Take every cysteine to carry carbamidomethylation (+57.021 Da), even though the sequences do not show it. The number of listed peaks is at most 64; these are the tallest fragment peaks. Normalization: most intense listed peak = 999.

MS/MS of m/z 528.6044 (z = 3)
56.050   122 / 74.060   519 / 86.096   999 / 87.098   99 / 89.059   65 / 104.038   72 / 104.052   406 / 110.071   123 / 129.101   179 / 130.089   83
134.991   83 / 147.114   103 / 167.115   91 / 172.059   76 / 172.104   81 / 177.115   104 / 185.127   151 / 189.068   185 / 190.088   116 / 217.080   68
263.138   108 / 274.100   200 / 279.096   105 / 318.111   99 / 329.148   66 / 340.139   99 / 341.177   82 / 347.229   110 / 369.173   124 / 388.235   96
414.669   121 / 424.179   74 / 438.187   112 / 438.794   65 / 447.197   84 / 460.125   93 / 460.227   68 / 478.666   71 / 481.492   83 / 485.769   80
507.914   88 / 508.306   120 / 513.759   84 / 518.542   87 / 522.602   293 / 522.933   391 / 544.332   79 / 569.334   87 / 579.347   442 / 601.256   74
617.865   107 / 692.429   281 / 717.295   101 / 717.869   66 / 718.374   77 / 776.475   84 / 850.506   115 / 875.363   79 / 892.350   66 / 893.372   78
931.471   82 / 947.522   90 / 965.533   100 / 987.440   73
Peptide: MGESITDGTLATFLK (0.99)
Theoretical neutral mass: 1582.7913 Da | Explained intensity: 60% | Cleavages seen: 8 of 14 | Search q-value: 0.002 | From protein: dihydrolipoyllysine-residue succinyltransferase (L484_011938, W9R4B7) | Location: 64-78 | Observed mass: 1582.791 Da
Peak labels:
y1++ 74.060
L/I immonium 86.096
L/I immonium 13C 87.098
M immonium 104.052
y1-H2O 129.101
y1-NH3 130.089
y1 147.114
int(LA) 185.127
b2 189.068
int(ES) 217.080
int(GES) 274.100
b3 318.111
y7-H2O++ 388.235
y4 508.306
p-H2O+++ 522.602
p-NH3+++ 522.933
y5 579.347
b6-H2O 601.256
y6 692.429
y14-H2O++ 717.869
y14-NH3++ 718.374
y8 850.506
y9-H2O 947.522
y9 965.533
b10-H2O 987.440

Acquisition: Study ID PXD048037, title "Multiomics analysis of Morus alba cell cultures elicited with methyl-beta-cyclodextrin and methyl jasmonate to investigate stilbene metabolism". The sample was sourced from Morus alba. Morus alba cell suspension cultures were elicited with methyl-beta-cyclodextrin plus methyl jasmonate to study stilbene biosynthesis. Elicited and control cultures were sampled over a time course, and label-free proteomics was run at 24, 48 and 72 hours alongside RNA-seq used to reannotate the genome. Sample details: material: suspension culture cells; extract: total protein, phenol extraction, tryptic digest. The peptides result from digestion with trypsin. The fragmentation method was CID, and the measurements were made on 6550 iFunnel Q-TOF LC/MS.